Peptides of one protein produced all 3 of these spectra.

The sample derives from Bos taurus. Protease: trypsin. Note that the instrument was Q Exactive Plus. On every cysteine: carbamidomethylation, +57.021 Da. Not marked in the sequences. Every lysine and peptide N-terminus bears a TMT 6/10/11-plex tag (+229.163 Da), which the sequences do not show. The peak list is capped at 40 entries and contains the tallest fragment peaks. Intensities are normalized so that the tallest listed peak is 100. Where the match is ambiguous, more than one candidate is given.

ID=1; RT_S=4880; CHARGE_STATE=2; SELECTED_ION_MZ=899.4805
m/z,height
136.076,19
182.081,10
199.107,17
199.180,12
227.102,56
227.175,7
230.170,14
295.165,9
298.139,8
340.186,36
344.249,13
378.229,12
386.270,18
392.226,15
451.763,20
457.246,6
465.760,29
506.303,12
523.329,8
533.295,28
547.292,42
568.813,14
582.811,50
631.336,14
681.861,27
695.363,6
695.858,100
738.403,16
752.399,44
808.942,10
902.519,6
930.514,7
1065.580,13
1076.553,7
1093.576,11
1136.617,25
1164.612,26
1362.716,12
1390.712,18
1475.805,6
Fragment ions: 136.08 imm(Y); 182.08 y1; 199.11 PE-CO internal; 199.18 LL-CO internal; 227.10 PE internal; 227.18 LL internal; 230.17 intact tag; 295.17 y2; 298.14 APE internal; 340.19 PEL internal; 386.27 b1; 506.30 b2-NH3; 523.33 b2; 547.29 b6 2+; 582.81 b7 2+; 631.34 b8 2+; 695.86 b9 2+; 752.40 b10 2+; 808.94 b11 2+; 902.52 a5; 930.51 b5; 1065.58 a6; 1076.55 b6-NH3; 1093.58 b6; 1136.62 a7; 1164.61 b7; 1362.72 a9; 1390.71 b9
Ranking: {"RHPYFYAPELLY": "very high"}

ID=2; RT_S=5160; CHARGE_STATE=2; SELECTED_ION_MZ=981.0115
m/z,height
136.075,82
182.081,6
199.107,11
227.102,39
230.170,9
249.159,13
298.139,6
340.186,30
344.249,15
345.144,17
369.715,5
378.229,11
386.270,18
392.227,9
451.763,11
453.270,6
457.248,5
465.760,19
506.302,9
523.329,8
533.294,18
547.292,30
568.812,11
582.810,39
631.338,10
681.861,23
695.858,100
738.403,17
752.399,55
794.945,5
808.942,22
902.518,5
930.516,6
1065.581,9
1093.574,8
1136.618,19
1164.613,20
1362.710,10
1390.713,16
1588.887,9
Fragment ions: 136.08 imm(Y); 182.08 y1; 199.11 PE-CO internal; 227.10 PE internal; 230.17 intact tag; 298.14 APE internal; 340.19 PEL internal; 345.14 y2; 386.27 b1; 453.27 PELL internal; 506.30 b2-NH3; 523.33 b2; 547.29 b6 2+; 582.81 b7 2+; 631.34 b8 2+; 695.86 b9 2+; 752.40 b10 2+; 808.94 b11 2+; 902.52 a5; 930.52 b5; 1065.58 a6; 1093.57 b6; 1136.62 a7; 1164.61 b7; 1362.71 a9; 1390.71 b9
Ranking: {"RHPYFYAPELLYY": "very high"}

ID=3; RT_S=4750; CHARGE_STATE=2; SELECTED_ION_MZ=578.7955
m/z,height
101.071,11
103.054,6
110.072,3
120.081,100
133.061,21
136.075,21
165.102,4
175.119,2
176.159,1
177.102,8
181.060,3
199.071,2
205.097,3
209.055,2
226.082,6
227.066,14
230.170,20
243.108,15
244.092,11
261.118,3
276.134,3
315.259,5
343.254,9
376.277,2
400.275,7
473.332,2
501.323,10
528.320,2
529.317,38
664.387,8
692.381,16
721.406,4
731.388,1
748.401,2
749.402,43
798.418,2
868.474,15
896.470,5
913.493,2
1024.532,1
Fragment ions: 101.07 imm(Q); 120.08 imm(F); 133.06 y1; 136.08 imm(Y); 177.10 GF-CO internal; 205.10 GF internal; 230.17 intact tag; 243.11 y2-H2O; 244.09 y2-NH3; 261.12 y2; 276.13 FQ internal; 315.26 a1; 343.25 b1; 400.28 b2; 501.32 a3; 529.32 b3; 664.39 a4; 692.38 b4; 721.41 a5; 731.39 b5-H2O; 749.40 b5; 868.47 a6; 896.47 b6; 1024.53 b7
Ranking: {"LGEYGFQN": "very high"}

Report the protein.
Albumin (ALB, P02769).

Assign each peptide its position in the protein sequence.
RHPYFYAPELLY (168-179), RHPYFYAPELLYY (168-180), LGEYGFQN (421-428).

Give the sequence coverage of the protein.
In residues: 21 of 607, or 3%.